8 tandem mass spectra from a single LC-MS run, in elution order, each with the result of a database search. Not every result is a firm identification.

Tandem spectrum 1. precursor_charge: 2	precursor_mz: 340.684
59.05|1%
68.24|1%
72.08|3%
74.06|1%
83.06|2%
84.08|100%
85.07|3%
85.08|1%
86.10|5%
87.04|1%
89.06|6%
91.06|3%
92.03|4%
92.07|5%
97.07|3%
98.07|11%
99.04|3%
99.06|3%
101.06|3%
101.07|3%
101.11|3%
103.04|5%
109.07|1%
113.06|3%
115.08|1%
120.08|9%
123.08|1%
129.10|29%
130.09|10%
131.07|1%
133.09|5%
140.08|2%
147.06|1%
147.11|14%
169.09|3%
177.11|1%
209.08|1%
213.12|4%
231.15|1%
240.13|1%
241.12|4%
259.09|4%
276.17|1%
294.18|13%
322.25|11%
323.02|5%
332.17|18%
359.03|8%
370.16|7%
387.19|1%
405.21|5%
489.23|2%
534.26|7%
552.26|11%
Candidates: not identified

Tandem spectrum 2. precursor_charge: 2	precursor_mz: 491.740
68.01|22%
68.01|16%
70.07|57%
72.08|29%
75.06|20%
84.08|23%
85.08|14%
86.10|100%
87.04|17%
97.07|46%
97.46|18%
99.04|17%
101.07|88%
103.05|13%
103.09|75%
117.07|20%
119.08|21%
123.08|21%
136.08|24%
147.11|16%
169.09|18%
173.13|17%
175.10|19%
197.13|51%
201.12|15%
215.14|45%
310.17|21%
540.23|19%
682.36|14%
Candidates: none found

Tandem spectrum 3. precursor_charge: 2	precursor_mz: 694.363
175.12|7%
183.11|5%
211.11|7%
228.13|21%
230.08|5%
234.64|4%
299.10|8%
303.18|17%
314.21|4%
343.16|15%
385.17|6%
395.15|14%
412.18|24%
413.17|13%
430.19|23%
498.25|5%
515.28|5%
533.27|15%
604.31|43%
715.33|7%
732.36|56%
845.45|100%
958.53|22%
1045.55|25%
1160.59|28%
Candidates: unidentified

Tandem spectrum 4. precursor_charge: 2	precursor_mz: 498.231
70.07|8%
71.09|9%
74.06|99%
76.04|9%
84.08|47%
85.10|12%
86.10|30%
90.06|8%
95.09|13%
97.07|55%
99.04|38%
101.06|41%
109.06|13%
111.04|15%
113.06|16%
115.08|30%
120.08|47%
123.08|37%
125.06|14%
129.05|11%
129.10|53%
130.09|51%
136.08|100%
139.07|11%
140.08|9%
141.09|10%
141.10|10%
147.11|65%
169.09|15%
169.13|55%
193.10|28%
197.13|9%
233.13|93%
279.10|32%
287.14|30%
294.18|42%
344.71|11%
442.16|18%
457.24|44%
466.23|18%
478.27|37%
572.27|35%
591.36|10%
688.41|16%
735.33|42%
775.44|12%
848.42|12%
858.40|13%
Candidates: none found

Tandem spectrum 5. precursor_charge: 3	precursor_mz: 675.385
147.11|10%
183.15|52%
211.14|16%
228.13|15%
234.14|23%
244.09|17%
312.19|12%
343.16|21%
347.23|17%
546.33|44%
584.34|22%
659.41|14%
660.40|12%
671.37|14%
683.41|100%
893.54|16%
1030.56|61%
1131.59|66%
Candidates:
1) IKDGAVVPITGGEQLAQLSK (confidence 90%)
Matched intensity: 98%
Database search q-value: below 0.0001
Organism: Chlamydomonas reinhardtii
Fragment assignments: y1 = 147.11, int PI-CO = 183.15, int PI = 211.14, int GAV = 228.13, y2 = 234.14, int DGA = 244.09, int PIT = 312.19, int DGAV = 343.16, y3 = 347.23, y5 = 546.33, b6 = 584.34, y6 = 659.41, y13++ = 671.37, b7 = 683.41, b9 = 893.54, y10 = 1030.56, y11 = 1131.59

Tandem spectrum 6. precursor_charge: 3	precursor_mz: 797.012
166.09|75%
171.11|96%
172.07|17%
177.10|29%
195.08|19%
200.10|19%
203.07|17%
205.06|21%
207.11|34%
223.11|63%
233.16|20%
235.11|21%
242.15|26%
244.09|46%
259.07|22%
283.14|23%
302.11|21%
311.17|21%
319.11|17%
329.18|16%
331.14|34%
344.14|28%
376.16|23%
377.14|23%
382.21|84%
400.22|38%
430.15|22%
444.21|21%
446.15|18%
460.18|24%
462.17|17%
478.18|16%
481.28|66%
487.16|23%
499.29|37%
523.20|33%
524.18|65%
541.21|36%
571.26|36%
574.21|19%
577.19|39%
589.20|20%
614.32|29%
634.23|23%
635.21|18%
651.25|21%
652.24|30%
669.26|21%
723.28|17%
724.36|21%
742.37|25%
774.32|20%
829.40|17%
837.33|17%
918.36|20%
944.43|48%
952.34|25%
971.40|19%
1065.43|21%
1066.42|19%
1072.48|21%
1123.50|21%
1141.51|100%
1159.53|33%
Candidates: unassigned

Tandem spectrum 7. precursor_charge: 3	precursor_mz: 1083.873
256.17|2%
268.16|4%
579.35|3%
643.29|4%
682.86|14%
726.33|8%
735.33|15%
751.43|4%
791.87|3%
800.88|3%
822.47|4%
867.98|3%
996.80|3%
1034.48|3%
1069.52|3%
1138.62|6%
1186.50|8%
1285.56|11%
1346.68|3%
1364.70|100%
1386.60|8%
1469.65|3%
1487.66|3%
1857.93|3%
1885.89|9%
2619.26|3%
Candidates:
1) AALDEDAGDRGDVTTLATIPESTQATATFLAK (confidence 90%)
Matched intensity: 87%
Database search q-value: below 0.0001
Organism: Chlamydomonas reinhardtii
Fragment assignments: b3 = 256.17, y5 = 579.35, b13++ = 643.29, y13++ = 682.86, b15-H2O++ = 735.33, y7 = 751.43, b16-H2O++ = 791.87, b16++ = 800.88, y8 = 822.47, y11 = 1138.62, b12 = 1186.50, b13 = 1285.56, y13-H2O = 1346.68, y13 = 1364.70, b14 = 1386.60, b15-H2O = 1469.65, b15 = 1487.66, b19 = 1885.89

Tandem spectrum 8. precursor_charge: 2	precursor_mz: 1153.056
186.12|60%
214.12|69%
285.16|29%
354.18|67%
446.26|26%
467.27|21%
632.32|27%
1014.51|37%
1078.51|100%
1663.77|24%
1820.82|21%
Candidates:
1) NVASISAGNDNAIGEM[Oxidation]IADALDK (confidence 90%)
Matched intensity: 95%
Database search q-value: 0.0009
Fragment assignments: a2 = 186.12, b2 = 214.12, b3 = 285.16, b4-H2O = 354.18, y4 = 446.26, b5-H2O = 467.27, y6 = 632.32, y10-CH4SO = 1014.51, y10 = 1078.51, y18 = 1820.82

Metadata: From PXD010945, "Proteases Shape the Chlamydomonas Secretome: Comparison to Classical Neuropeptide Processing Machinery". Taxon: Chlamydomonas reinhardtii. Experimental condition: material: soluble secretome of mating gametes; extract: SDS-PAGE gel slice, tryptic digest. Protease for the digest: trypsin. Which instrument? Orbitrap Fusion.